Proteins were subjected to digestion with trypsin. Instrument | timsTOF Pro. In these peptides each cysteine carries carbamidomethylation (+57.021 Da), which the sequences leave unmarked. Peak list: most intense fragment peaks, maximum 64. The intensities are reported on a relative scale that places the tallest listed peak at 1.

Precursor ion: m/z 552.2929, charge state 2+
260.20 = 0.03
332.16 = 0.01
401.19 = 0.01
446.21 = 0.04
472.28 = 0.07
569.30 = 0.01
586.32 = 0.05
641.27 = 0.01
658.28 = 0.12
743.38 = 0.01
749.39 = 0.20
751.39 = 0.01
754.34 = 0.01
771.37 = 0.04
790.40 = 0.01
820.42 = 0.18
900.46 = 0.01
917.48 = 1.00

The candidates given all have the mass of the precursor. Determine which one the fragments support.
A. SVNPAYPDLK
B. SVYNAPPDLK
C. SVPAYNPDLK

C, SVPAYNPDLK. Ion matches (b and y): 2 for A, 2 for B and 5 for C.

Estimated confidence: very high, 99%
Annotation:
PAY internal	332.16
PAYN internal	446.21
y4+	472.28
y5-NH3+	569.30
y5+	586.32
PAYNPD internal	658.28
y6+	749.39
y7+	820.42
y8+	917.48